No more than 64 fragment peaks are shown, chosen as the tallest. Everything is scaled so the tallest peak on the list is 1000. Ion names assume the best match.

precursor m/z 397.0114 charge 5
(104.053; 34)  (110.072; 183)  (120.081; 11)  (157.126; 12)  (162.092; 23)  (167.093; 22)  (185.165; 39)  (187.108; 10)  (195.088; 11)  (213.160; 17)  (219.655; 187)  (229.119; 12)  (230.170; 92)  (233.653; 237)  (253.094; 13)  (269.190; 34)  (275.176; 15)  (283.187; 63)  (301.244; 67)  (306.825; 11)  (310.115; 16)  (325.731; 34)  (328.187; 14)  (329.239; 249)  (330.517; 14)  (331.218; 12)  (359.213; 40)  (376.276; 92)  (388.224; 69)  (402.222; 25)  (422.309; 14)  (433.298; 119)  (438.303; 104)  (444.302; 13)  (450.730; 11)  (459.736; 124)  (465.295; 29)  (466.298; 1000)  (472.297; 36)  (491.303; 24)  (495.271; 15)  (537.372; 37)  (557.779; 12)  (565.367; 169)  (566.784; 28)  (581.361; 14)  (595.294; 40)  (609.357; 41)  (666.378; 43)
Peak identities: 104.05 = Imm-M, 110.07 = Imm-H, 230.17 = whole tag, 306.83 = b6+++, 310.12 = GHD internal, 331.22 = a1, 359.21 = b1, 376.28 = y1, 402.22 = b5++, 433.30 = y2, 444.30 = a2, 450.73 = b6-H2O++, 459.74 = b6++, 472.30 = b2, 557.78 = b8-H2O++, 566.78 = b8++, 581.36 = a3, 595.29 = b9++, 609.36 = b3, 666.38 = b4
Candidates, best first:
1. [+229.1629]-EIHGHDVDGMDLGK[+229.1629] (prob. 0.99)
PTMs: a TMT 6/10/11-plex tag on the N-terminus and a TMT 6/10/11-plex tag on K14 | Formula: C79[13C]8H139N21[15N]2O27S | Monoisotopic mass: 1980.0141 Da | Precursor error: +3.3 ppm | Matched intensity: 28% | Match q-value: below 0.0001 | Protein: Myozenin-2 (Myoz2, Q9JJW5) | Species: Mus musculus | Residues the ladder does not order: V7-D8, M10-L12

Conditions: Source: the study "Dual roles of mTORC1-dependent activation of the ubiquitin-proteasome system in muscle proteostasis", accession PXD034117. Taxon: Mus musculus. Sample details: material: skeletal muscle. For digestion, trypsin was used. MS/MS acquired on Q Exactive HF.